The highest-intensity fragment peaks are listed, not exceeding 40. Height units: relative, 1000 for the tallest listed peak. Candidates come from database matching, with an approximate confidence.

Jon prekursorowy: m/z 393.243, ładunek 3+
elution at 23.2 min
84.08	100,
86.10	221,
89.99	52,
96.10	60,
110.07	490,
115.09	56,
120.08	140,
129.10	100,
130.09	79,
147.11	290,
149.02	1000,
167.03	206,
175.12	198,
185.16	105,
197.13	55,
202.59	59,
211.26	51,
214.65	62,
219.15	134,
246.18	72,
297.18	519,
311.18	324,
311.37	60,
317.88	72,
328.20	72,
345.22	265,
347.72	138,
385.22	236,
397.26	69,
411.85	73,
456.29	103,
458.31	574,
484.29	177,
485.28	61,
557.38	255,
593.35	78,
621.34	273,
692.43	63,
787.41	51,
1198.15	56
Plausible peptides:
1. IRDVHVIGIR (prob. 99%)
Mods: none
Intensity explained: 49%
Protein: Phosphoglycerate dehydrogenase (ASPBRDRAFT_184765, A0A1L9UB71)
Location: 104-113
Taxon: Aspergillus brasiliensis
Precursor neutral mass: 1176.707 Da
Ion assignments: 86.10 = L/I immonium | 110.07 = H immonium | 175.12 = y1 | 311.18 = b5^2 | 328.20 = y3-17 | 345.22 = y3 | 347.72 = y6^2 | 385.22 = b3 | 397.26 = y7^2 | 456.29 = a4 | 458.31 = y4 | 484.29 = b4 | 557.38 = y5 | 593.35 = a5 | 621.34 = b5

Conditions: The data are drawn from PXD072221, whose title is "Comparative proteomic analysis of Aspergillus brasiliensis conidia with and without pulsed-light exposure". The sample derives from Aspergillus brasiliensis CBS 101740. Recorded for this sample: strain: CBS 101740; material: conidia; treatment: pulsed light; dose: 1.24 J/cm2. The digest was prepared with trypsin. Acquired on Q Exactive HF.